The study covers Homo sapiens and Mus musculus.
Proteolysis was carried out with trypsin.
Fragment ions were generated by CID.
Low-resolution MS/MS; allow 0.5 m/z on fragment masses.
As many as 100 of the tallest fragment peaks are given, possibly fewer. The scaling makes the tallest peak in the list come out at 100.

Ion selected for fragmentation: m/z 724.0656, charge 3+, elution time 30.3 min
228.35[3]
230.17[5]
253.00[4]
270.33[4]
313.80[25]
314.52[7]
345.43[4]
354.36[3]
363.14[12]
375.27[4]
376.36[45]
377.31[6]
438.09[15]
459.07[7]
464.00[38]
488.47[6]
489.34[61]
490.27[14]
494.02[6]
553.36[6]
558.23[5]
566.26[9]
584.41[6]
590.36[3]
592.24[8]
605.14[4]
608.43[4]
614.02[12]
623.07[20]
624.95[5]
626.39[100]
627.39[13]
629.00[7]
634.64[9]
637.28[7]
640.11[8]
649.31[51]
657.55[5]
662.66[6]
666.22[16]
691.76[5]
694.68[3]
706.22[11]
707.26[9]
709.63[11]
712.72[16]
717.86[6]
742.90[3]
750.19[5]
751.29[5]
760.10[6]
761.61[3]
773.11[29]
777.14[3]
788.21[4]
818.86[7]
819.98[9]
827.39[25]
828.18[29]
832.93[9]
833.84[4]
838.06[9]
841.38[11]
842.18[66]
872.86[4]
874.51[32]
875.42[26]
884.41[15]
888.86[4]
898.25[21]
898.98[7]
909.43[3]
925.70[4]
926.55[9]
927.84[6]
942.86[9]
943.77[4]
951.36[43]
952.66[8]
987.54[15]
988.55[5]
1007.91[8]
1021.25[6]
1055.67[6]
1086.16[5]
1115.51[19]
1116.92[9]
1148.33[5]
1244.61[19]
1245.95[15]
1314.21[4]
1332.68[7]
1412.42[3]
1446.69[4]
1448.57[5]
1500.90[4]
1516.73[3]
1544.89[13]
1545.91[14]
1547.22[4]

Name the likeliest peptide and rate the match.
LRPQTYDLQESNVHLK[+229.1629]
Estimated probability: 99%

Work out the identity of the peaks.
{"y1": 376.36, "y2": 489.34, "y3": 626.39, "y3^2": 313.80, "y4^2": 363.14, "y6": 926.55, "y6^2": 464.00, "y7": 1055.67, "y8^2": 592.24, "y9^2": 649.31, "y10^2": 706.22, "y14^2": 951.36, "y14^3": 634.64, "b7": 874.51, "b8": 987.54, "b9": 1115.51, "b9^2": 558.23, "b10": 1244.61, "b10^2": 623.07, "b11^2": 666.22, "b13": 1544.89, "b13^2": 773.11, "b14^2": 841.38, "b15^2": 898.25, "y3-18": 608.43, "b10-18^2": 614.02, "y1 iso1": 377.31, "y2 iso1": 490.27, "y3 iso1": 627.39, "b8 iso1": 988.55, "b13 iso1": 1545.91}

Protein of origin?
Septin-8 (Septin8, Q8CHH9, Mus musculus), residues 83 to 98.

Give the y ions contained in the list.
y1, y2, y3, y4, y6, y7, y8, y9, y10 and y14.

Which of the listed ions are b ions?
b7, b8, b9, b10, b11, b13, b14 and b15.